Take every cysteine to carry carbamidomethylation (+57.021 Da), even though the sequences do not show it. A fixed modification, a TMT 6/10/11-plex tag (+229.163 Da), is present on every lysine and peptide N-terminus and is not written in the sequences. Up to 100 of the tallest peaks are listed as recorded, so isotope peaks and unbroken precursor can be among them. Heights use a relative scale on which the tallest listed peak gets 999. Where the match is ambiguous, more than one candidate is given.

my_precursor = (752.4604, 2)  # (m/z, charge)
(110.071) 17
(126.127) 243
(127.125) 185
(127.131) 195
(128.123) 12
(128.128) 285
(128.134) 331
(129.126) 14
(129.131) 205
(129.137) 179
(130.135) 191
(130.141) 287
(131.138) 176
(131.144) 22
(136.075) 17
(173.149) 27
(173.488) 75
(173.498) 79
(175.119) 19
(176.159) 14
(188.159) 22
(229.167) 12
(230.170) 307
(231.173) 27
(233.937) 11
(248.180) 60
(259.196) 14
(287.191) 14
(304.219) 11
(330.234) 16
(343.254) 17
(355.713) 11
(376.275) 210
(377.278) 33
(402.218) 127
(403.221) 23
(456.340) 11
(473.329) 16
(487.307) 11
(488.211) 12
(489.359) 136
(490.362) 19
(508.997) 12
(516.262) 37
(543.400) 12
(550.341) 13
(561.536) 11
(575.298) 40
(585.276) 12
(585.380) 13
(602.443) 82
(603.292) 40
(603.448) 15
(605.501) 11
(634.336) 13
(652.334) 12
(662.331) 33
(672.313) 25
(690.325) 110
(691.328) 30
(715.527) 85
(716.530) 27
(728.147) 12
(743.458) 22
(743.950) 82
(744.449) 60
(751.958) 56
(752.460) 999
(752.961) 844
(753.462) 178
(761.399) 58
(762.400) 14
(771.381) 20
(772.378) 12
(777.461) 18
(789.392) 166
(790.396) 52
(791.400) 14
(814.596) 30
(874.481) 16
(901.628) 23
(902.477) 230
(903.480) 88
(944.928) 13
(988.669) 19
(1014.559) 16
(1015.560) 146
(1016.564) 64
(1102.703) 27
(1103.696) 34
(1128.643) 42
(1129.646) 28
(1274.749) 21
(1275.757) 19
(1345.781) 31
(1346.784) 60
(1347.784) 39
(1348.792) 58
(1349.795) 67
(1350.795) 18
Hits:
#1 GDNSSVLIIK (high)
Modified residues: only the fixed ones; Calculated mass: 1502.9074 Da; Precursor mass error: -0.8 ppm; Matched intensity: 88%; Bonds covered: 9 of 9; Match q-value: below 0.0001; Observed mass: 1502.906 Da; Stretches of unproven order: none
Fragment assignments: 126.13 [tag reporter] | 127.13 [tag reporter] | 127.13 [tag reporter] | 128.12 [tag reporter] | 128.13 [tag reporter] | 128.13 [tag reporter] | 129.13 [tag reporter] | 129.13 [tag reporter] | 129.14 [tag reporter] | 130.14 [tag reporter] | 130.14 [tag reporter] | 131.14 [tag reporter] | 131.14 [tag reporter] | 230.17 [whole tag] | 231.17 [whole tag isotope] | 259.20 [a(1)] | 287.19 [b(1)] | 376.28 [y(1)] | 377.28 [y(1) isotope] | 402.22 [b(2)] | 403.22 [b(2) isotope] | 489.36 [y(2)] | 490.36 [y(2) isotope] | 516.26 [b(3)] | 575.30 [a(4)] | 585.28 [b(4)-H2O] | 602.44 [y(3)] | 603.29 [b(4)] | 603.45 [y(3) isotope] | 662.33 [a(5)] | 672.31 [b(5)-H2O] | 690.33 [b(5)] | 691.33 [b(5) isotope] | 715.53 [y(4)] | 716.53 [y(4) isotope] | 743.46 [prec-H2O++] | 743.95 [prec-NH3++] | 744.45 [prec-NH3++ isotope] | 752.46 [prec++] | 752.96 [prec++ isotope] | 753.46 [prec++ 2nd isotope] | 761.40 [a(6)] | 762.40 [a(6) isotope] | 771.38 [b(6)-H2O] | 772.38 [b(6)-H2O isotope] | 789.39 [b(6)] | 790.40 [b(6) isotope] | 791.40 [b(6) 2nd isotope] | 814.60 [y(5)] | 874.48 [a(7)] | 901.63 [y(6)] | 902.48 [b(7)] | 903.48 [b(7) isotope] | 1015.56 [b(8)] | 1016.56 [b(8) isotope] | 1102.70 [y(8)] | 1103.70 [y(8) isotope] | 1128.64 [b(9)] | 1129.65 [b(9) isotope]

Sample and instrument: The sample comes from Sus scrofa domesticus. Conditions of this sample: strain: Large White; material: myocardial tissue. Proteins were cut into peptides with trypsin. Fragmentation by HCD; spectra measured on Orbitrap Fusion.